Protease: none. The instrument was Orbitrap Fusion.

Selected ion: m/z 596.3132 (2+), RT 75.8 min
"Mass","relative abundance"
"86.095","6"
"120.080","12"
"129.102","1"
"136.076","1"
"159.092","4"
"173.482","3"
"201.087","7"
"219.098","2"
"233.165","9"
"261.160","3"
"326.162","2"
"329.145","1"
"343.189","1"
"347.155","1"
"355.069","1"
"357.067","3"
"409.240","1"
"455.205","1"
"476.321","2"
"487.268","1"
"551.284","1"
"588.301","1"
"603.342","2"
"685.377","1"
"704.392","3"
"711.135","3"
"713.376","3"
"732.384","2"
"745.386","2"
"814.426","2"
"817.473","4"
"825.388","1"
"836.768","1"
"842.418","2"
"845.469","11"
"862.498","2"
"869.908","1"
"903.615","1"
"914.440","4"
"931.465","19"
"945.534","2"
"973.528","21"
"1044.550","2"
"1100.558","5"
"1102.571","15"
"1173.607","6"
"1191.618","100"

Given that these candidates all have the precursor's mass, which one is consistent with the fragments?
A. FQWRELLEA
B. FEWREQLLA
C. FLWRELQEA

Option C. Matching b and y ions: 5 for A, 2 for B and 12 for C.

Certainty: 0.99
Interpreted peaks: 219.098: y2, 347.155: y3, 745.386: y6, 931.465: y7, 1044.550: y8, 261.160: b2, 603.342: b4, 732.384: b5, 845.469: b6, 973.528: b7, 487.268: b7++, 1102.571: b8, 201.087: y2-H2O, 329.145: y3-H2O, 914.440: y7-NH3, 233.165: a2, 704.392: a5, 817.473: a6, 945.534: a7, 1191.618: precursor, 343.189: WR internal, 86.095: imm L/I, 120.080: imm F, 159.092: imm W